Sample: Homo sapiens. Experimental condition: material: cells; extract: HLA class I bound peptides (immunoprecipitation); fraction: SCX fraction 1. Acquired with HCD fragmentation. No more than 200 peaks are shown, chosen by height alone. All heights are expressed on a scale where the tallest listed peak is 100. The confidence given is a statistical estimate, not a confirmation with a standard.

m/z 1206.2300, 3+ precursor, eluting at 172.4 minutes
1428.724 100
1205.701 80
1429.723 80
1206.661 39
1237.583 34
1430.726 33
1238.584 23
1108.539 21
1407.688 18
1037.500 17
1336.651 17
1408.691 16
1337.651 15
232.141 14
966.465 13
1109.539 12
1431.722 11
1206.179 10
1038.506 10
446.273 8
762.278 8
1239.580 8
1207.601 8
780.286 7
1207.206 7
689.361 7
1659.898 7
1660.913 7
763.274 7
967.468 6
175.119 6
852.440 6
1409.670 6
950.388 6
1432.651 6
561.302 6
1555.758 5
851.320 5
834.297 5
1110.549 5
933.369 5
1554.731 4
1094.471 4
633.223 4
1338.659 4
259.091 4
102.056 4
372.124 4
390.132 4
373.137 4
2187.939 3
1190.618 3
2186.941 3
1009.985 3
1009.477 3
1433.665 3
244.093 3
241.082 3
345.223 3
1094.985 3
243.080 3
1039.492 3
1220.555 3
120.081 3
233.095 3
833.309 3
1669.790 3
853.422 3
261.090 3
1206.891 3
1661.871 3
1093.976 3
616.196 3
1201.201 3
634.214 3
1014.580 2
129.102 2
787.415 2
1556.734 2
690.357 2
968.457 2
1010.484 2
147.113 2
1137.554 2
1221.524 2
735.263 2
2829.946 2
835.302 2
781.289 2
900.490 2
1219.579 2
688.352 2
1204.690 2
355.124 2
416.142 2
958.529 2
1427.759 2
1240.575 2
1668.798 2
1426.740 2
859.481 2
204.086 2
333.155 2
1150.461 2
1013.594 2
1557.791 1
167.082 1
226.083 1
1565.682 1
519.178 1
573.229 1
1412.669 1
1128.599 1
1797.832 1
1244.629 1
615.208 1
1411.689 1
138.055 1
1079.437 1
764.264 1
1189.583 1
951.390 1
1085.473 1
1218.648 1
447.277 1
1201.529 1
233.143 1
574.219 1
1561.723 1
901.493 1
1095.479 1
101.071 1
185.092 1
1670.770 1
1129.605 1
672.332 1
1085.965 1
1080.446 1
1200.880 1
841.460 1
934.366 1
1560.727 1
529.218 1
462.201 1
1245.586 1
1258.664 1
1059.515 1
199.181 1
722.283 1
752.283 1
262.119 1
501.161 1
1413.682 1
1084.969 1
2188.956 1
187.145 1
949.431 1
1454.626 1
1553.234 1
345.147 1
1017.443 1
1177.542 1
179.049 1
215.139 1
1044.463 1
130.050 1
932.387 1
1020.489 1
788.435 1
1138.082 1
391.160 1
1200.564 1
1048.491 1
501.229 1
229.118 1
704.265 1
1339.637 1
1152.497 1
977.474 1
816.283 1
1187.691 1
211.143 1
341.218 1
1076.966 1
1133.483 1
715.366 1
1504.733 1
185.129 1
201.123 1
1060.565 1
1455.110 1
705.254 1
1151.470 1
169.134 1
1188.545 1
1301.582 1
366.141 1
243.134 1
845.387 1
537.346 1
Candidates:
* KGTNESLERQMREMEENFAVEAANYQDTIGR: very high
Formula: C149H238N46O55S2; Calculated monoisotopic mass: 3615.6682 Da; Precursor error: -0.0 ppm; Bond coverage: 16 of 30; From protein: Vimentin (VIM, P08670); Position in protein: 334-364; Species: Homo sapiens
Fragment annotation:
ion	m/z
y1	175.12
y2	232.14
y3	345.22
y4	446.27
y5	561.30
y6	689.36
y8	966.47
y9	1037.50
y10	1108.54
y11	1237.58
y12	1336.65
y13	1407.69
y15	1668.80
y16	1797.83
y19^2	1093.98
y22^2	1301.58
y6-NH3	672.33
y8-NH3	949.43
y11-H2O	1219.58
y11-NH3	1220.56
precursor-NH3^3	1200.56
NFA internal	333.16
EEN-H2O internal	355.12
EME-H2O internal	372.12
EEN internal	373.14
EME internal	390.13
ENF internal	391.16
ENFA internal	462.20
EMEE internal	519.18
imm. Q	101.07
imm. E	102.06
imm. F	120.08
y2 isotope	233.14
y4 isotope	447.28
y8 isotope	967.47
y9 isotope	1038.51
y19^2 isotope	1094.47
y10 isotope	1109.54
y10 2nd isotope	1110.55
y11 isotope	1238.58
y11 2nd isotope	1239.58
y11 3rd isotope	1240.58
y12 isotope	1337.65
y12 2nd isotope	1338.66
y13 isotope	1408.69
y15 isotope	1669.79